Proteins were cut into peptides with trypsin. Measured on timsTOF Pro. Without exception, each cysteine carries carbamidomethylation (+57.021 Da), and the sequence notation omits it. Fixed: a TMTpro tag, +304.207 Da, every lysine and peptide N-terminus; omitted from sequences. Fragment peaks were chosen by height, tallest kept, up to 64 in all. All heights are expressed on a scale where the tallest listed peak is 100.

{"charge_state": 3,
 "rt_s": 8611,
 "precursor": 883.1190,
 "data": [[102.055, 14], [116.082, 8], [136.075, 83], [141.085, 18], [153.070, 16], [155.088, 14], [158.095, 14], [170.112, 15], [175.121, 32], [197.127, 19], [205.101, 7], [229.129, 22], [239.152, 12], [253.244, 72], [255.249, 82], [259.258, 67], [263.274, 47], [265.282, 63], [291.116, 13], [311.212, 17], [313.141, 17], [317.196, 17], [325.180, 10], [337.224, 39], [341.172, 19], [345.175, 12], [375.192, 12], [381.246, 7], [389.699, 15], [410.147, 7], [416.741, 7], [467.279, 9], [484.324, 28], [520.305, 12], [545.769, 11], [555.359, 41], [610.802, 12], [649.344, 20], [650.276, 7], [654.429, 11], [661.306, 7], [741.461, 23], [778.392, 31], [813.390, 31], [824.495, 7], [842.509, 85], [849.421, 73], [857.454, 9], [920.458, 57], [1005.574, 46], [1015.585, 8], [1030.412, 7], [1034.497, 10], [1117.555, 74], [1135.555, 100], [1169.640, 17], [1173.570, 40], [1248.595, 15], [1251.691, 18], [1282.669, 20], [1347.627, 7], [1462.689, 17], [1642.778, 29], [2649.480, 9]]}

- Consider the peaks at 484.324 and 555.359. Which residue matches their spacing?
  Spacing 71.035 -> alanine (A), residue mass 71.037.

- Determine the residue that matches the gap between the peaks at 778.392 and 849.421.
  The spacing comes out at 71.029. That corresponds to alanine (A), residue mass 71.037.

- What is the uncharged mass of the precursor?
  2646.335 Da; that is (m/z − 1.00728) times 3.

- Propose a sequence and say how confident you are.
  NTEEAANTMVNYYTSVAPVLR
Assignment confidence: 0.99

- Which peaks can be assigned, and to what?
  imm(E) 102.055; imm(Y) 136.075; y1-NH3 158.095; y1 175.121; int. PV 197.127; y4 484.324; b2 520.305; y5 555.359; b3 649.344; y6 654.429; y7 741.461; b4 778.392; y8-H2O 824.495; y8 842.509; b5 849.421; b6 920.458; y9 1005.574; b7 1034.497; b8-H2O 1117.555; b8 1135.555; b9-H2O 1248.595; y11 1282.669; b10-H2O 1347.627; b11-NH3 1462.689; b12 1642.778

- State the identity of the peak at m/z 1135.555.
  m/z 1135.555 represents b8, namely the first 8 residues (NTEEAANT), charge 1+.

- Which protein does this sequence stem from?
  Polypyrimidine tract-binding protein 1 (LOC113838085, A0A8C2LBW3), residues 101 to 121; the same sequence is also encoded elsewhere (other genes: 9).